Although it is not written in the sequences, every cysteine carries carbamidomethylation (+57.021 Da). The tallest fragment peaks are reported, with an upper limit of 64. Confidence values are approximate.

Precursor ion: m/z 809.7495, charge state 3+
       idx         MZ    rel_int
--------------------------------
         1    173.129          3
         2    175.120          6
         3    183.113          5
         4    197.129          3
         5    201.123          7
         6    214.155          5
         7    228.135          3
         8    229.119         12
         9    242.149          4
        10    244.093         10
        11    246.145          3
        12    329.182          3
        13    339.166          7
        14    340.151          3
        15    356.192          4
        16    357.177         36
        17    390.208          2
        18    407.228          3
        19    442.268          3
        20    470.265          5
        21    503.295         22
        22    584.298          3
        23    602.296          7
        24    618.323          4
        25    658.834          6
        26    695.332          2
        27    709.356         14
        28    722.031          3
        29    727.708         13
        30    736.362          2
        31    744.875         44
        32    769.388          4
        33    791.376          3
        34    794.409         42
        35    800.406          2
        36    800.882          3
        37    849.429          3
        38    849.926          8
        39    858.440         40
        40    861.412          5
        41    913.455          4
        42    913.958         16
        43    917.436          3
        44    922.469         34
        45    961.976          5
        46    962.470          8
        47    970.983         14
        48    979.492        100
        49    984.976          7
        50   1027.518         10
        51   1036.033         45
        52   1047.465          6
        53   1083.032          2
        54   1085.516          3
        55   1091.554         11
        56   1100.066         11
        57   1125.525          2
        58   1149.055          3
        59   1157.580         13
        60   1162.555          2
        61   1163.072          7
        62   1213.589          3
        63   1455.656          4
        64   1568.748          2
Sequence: LDQLNQQVATLRGENEDLTNR
Confidence: moderate
Other candidates: IDQLNQQVATLRGENEDLTNR - very low
Identified fragments (top candidate): y1 (175.120); y3 (390.208); y4 (503.295); y5 (618.323); y7 (861.412); y9 (1047.465); y10^2 (602.296); y11^2 (658.834); y12^2 (709.356); y13^2 (744.875); y14^2 (794.409); y15^2 (858.440); y16^2 (922.469); y17^2 (979.492); y18^2 (1036.033); y19^2 (1100.066); y20^2 (1157.580); b2 (229.119); b3 (357.177); b4 (470.265); y13-NH3^2 (736.362); y15-H2O^2 (849.429); y15-NH3^2 (849.926); y16-H2O^2 (913.455); y16-NH3^2 (913.958); y17-NH3^2 (970.983); y18-NH3^2 (1027.518); y19-NH3^2 (1091.554); y20-NH3^2 (1149.055); b3-H2O (339.166); b3-NH3 (340.151); b6-NH3 (695.332); a2 (201.123); a3 (329.182); a4 (442.268); internal QL-CO (214.155); internal LN (228.135); internal QL (242.149); internal DQ (244.093); internal QLN (356.192)

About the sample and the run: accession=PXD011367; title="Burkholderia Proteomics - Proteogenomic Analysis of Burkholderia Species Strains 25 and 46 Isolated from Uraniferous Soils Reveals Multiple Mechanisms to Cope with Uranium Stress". The biological source of the sample is Burkholderia sp. H5.7(2011). The digest was prepared with trypsin. Acquisition instrument: Q Exactive.